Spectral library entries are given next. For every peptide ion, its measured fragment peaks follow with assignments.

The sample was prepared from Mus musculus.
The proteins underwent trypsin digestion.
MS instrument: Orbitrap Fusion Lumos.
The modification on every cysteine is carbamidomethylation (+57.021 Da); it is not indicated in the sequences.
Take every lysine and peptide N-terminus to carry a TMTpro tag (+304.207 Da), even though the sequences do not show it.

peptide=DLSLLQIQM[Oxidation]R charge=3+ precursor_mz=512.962
1380.7943 (13);
1024.5371 (15);
869.4875 (8);
846.5242 (11) b5;
804.4388 (7) y6;
764.4271 (9);
740.4401 (29) y6-CH4SO;
733.4406 (68) b4;
730.3868 (19);
715.4296 (18) b4-H2O;
705.4456 (18) a4;
691.3544 (22) y5;
685.3569 (6);
627.3564 (63) y5-CH4SO;
620.3565 (100) b3;
610.3298 (18);
602.3460 (57) b3-H2O;
592.3616 (11) a3;
563.2961 (26) y4;
548.3717 (6);
533.3241 (30) b2;
505.3297 (8) a2;
499.2979 (44) y4-CH4SO;
451.3191 (31);
450.2121 (16) y3;
420.2407 (39) b1;
418.2977 (15);
386.2139 (23) y3-CH4SO;
376.2508 (24);
365.1951 (7);
356.6917 (7);
323.2243 (8);
305.2138 (16) whole tag;
242.1493 (11) LQ internal;
230.1696 (11);
197.1278 (6);
175.1184 (17) y1;
136.0753 (13);
120.0804 (22);
110.0709 (14)
Est. probability: 99%

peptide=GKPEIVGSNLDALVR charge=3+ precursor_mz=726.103
2020.1680 (87);
2016.1549 (15);
1868.0483 (24);
1865.0461 (37);
1864.0415 (15);
1861.0330 (27);
1857.0156 (15);
1848.0233 (18);
1791.0009 (13);
1478.8047 (15);
1382.7596 (79) y13;
1293.7269 (18);
1232.7828 (14) b6;
1156.6658 (18) y11;
1133.7159 (23) b5;
1130.6628 (47);
1102.6666 (18);
1043.5822 (23) y10;
1020.6320 (27) b4;
983.5945 (29);
955.5993 (24);
944.5152 (29) y9;
884.5261 (12);
859.9991 (14) b11²⁺;
766.5419 (12) a2;
639.4178 (15);
458.3079 (100) y4;
451.3193 (33);
397.7722 (10) b2²⁺;
388.2882 (17);
378.2630 (11);
362.2355 (11) b1;
323.2245 (52);
305.2139 (31) whole tag;
230.1697 (34);
175.1186 (39) y1;
159.0913 (19);
136.0754 (29);
120.0804 (20);
110.0710 (27)
Est. probability: 99%

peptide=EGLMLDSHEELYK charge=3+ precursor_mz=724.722
1449.8243 (38);
1448.7312 (12);
1445.6890 (13) b10;
1316.6461 (16) b9;
1293.6991 (100);
1291.5957 (14);
1050.5457 (25) b7;
1032.5345 (14) b7-H2O;
1030.5886 (32);
978.5055 (10);
963.5129 (39) b6;
856.5093 (10) y4;
799.4459 (23);
794.3844 (21);
735.4022 (31) b4;
727.4670 (13) y3;
656.4448 (34);
651.3986 (13);
650.2949 (11);
614.3823 (26) y2;
604.3621 (30) b3;
564.4036 (10);
491.2777 (13) b2;
459.1959 (17);
451.3193 (64) y1;
434.2565 (11) b1;
420.2408 (11) y4-NH3²⁺;
404.2823 (16);
388.2890 (16);
361.1977 (17);
323.2242 (19);
319.1932 (14);
305.2140 (37) whole tag;
292.0941 (14);
230.1696 (33);
225.0975 (11) SH internal;
175.1185 (31);
136.0753 (14) immonium Y;
120.0803 (15);
110.0709 (60) immonium H
Est. probability: 99%

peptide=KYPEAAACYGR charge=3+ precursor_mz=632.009
1739.8949 (20);
1736.8864 (36);
1612.7689 (5);
1608.7544 (8);
1583.7697 (100);
1576.7402 (9);
1573.7417 (20);
1566.7448 (14);
1562.7336 (12);
1557.7159 (7);
1508.7271 (9);
1433.6781 (5);
1339.7841 (7) b7;
1268.7480 (6) b6;
1197.7118 (9) b5;
1157.5024 (20) y10;
1126.6755 (7) b4;
1107.6029 (93);
1090.5815 (7);
994.4387 (37) y9;
900.5787 (7) b2;
768.3447 (21) y7;
737.5165 (8) b1;
697.3076 (6) y6;
618.3024 (7);
617.2994 (6);
588.3915 (5);
582.3973 (6);
580.3910 (5);
519.3098 (6);
451.3195 (18);
420.2413 (16);
388.2878 (7);
305.2141 (17) whole tag;
298.1395 (5) PEA internal;
230.1699 (19);
175.1187 (14) y1;
158.0921 (5) y1-NH3;
136.0754 (13) immonium Y;
110.0711 (5)
Est. probability: 99%

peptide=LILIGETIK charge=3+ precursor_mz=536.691
1044.6606 (3) b7;
1026.6498 (7) b7-H2O;
943.6130 (8) b6;
851.5142 (9) y5;
833.5039 (7) y5-H2O;
814.5709 (16) b5;
794.4935 (3) y4;
776.4823 (2) y4-H2O;
757.5498 (25) b4;
729.5551 (2) a4;
665.4510 (15) y3;
647.4406 (2) y3-H2O;
644.4662 (100) b3;
643.4638 (3);
616.4711 (5) a3;
564.4035 (29) y2;
531.3822 (64) b2;
530.3799 (2);
503.3872 (4) a2;
461.3036 (1);
451.3196 (84) y1;
450.3170 (3);
418.2981 (28) b1;
390.3033 (6) a1;
388.2876 (2);
383.1921 (2);
355.1972 (3);
305.2141 (6) whole tag;
300.1551 (2) IGE internal;
288.1187 (4) GET internal;
280.1653 (2);
270.1081 (8) GET-H2O internal;
252.0975 (2);
230.1699 (6);
213.0867 (3);
187.1438 (9);
187.0710 (7) GE internal;
171.1125 (2) IG internal;
170.0445 (1);
159.0762 (2) GE-CO internal
Est. probability: 99%

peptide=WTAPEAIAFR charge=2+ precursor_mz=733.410
1310.6891 (100);
1305.6736 (22);
1292.6646 (13);
975.5229 (10) y9;
960.5087 (6) b6;
907.5040 (6);
889.4750 (5) b5;
874.4783 (7) y8;
803.4395 (9) y7;
749.4337 (5);
663.3773 (15) b3;
636.3502 (11);
577.3443 (16) y5;
564.4034 (9);
548.3723 (7);
491.2928 (7) b1;
482.2595 (6) PEAIA internal;
463.2975 (7) a1;
451.3191 (34);
418.2975 (10);
406.2608 (8);
404.2819 (5);
388.2873 (8);
323.2243 (18);
305.2139 (30) whole tag;
298.1391 (16) APE internal;
232.1763 (7);
230.1696 (25);
227.1020 (13);
183.1486 (7);
175.1184 (21) y1;
173.1281 (7);
159.0912 (6) immonium W;
148.8835 (8);
148.8752 (10);
148.8636 (12);
148.8531 (7);
136.0752 (14);
120.0803 (31) immonium F;
110.0709 (15)
Est. probability: 99%